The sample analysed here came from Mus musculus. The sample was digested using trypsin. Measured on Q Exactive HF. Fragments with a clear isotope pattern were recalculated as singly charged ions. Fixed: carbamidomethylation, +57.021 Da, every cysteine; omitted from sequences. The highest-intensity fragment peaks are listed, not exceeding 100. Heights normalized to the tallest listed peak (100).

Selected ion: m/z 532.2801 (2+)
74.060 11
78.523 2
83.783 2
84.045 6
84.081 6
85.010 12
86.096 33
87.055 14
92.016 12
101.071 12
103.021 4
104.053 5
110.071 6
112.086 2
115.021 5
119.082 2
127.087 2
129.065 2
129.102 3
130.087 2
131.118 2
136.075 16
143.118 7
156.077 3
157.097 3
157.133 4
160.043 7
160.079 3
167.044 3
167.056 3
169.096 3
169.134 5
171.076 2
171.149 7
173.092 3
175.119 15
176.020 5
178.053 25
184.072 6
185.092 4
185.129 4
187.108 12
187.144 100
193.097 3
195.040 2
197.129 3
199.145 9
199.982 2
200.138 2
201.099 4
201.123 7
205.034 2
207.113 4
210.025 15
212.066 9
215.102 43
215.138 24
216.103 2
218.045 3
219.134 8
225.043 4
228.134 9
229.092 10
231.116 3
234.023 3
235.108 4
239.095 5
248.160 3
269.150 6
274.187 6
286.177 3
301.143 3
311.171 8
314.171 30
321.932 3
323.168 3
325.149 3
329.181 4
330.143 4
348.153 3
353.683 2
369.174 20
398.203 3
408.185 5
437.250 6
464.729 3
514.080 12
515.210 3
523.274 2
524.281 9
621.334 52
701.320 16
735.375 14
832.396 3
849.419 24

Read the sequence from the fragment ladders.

The precursor has m/z 532.2801 and charge 2+, which gives a neutral mass of 1062.546 Da.

The y series is read from the C-terminus and starts from water plus a proton (19.018):
y1 175.119: +156.101 = R
y2 274.187: +99.068 = V
y3 437.250: +163.063 = Y
y4 524.281: +87.031 = S
y5 621.334: +97.053 = P
y6 735.375: +114.041 = N
y7 849.419: +114.044 = N
Gap from the last y ion to MH+: 214.13 = possibly L/I + T (order not shown)

Reading the b ions from the N-terminus, with a proton (1.007) as the start:
b2 215.138: +214.131 = possibly L/I + T (order not shown)
b3 329.181: +114.043 = N

The steps fix <214.131>NNPSYVR, where a mass stands for residues that they leave open.

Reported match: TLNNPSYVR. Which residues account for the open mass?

214.131: TL, 214.132 by calculation
The whole peptide comes to 1062.546 Da, against 1062.546 measured.

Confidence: 99%
Peak annotations: [(175.119, "y1"), (274.187, "y2"), (437.250, "y3"), (524.281, "y4"), (621.334, "y5"), (311.171, "y5(2+)"), (735.375, "y6"), (849.419, "y7"), (215.138, "b2"), (329.181, "b3"), (832.396, "y7-17"), (197.129, "b2-18"), (74.060, "a1"), (187.144, "a2"), (523.274, "precursor-18(2+)"), (157.097, "int PS-28"), (185.092, "int PS"), (200.138, "int LN-28"), (201.099, "int NN-28"), (228.134, "int LN"), (229.092, "int NN"), (330.143, "int PSY-18"), (348.153, "int PSY"), (86.096, "imm L/I"), (87.055, "imm N"), (112.086, "imm R-17"), (136.075, "imm Y")]